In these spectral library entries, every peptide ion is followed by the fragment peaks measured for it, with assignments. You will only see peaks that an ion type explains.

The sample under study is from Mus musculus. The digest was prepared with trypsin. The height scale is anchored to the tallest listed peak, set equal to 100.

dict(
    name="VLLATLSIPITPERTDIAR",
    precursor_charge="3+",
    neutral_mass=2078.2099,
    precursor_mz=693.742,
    x=[157.133,175.118,183.148,185.128,185.164,187.144,199.180,201.124,211.143,213.159,215.139,227.175,268.165,284.160,286.175,298.212,302.170,312.190,326.243,359.240,373.207,397.282,399.258,480.314,626.343,634.849,691.393,734.909,791.452,841.974,868.480,877.492,934.036,940.478,1268.688],
    ab=[6,19,5,5,76,6,5,4,4,100,5,8,11,6,10,6,4,5,26,36,4,7,5,9,5,76,24,85,37,55,14,65,45,4,6],
    ion=["int(LA-CO)","y1","int(IP-CO)","int(LA)","a2","int(TL-CO)","int(LL-CO)","int(LS)","int(IP)","b2","int(TL)","int(LL)","int(LAT-H2O)","int(TLS-H2O)","int(LAT)","int(LLA)","int(TLS)","int(PIT)","b3","y3","int(ATLS)","b4","int(LLAT)","b5-H2O","y11-NH3(2+)","y11(2+)","y12(2+)","y13(2+)","y14(2+)","y15(2+)","y16-H2O(2+)","y16(2+)","y17(2+)","y8-NH3","y11"]
)
Conf.: confident

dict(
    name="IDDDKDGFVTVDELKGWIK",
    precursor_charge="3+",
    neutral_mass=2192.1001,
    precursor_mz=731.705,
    x=[159.092,201.123,229.120,242.186,244.107,245.076,260.198,316.155,320.126,344.144,428.259,459.171,474.183,485.290,494.776,503.299,544.314,594.830,617.323,631.390,702.301,744.471,873.507,906.386,988.546,1005.450,1040.517,1087.605,1106.492,1188.650],
    ab=[23,70,36,17,17,14,14,14,24,15,23,15,14,20,18,59,16,16,15,50,28,22,24,65,100,47,17,41,26,51],
    ion=["immonium W","a2","b2","y2-H2O","int(GW)","int(DE)","y2","a3","int(DGF)","b3","y7-H2O(2+)","b4","int(DDDK)","y4-H2O","y8(2+)","y4","y9(2+)","y10(2+)","y16(3+)","y5","b6","y6","y7","b8","y8","b9","y18(2+)","y9","b10","y10"]
)
Conf.: confident